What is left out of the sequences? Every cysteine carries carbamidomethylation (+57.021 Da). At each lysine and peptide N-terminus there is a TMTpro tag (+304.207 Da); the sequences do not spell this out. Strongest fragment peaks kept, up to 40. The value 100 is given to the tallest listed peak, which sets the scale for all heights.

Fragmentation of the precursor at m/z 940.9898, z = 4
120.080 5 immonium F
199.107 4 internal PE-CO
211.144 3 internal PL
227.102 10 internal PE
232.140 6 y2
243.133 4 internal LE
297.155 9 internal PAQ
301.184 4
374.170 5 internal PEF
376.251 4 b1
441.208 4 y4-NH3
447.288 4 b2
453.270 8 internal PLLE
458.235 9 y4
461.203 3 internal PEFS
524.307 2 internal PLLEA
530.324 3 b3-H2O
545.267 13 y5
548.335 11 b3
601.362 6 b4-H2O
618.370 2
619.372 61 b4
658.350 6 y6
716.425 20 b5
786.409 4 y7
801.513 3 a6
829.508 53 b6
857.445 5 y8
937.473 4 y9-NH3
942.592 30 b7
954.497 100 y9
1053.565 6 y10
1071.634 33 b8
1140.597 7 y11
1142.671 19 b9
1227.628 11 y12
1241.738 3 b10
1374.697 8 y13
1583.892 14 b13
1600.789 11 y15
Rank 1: AATAPLLEAVDNLSAFASNPEFSSVPAQISPEGR
Conf.: 0.99
Modified residues: only the fixed ones
Formula: C160[13C]7H263N41[15N]2O55
Monoisotopic mass: 3759.9280 Da
Precursor error: +0.5 ppm
Cleavages seen: 23 of 33
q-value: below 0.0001
Protein: Talin-1 (Tln1, P26039)
Organism: Mus musculus
Precursor neutral mass: 3759.930 Da

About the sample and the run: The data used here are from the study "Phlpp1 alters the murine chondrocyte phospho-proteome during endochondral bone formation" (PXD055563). The biological material was derived from Mus musculus. Conditions of this sample: material: chondrocytes; extract: total protein (unenriched); fraction: 09. Enzymatic digestion was performed using trypsin. Mass spectrometer used: Orbitrap Fusion Lumos.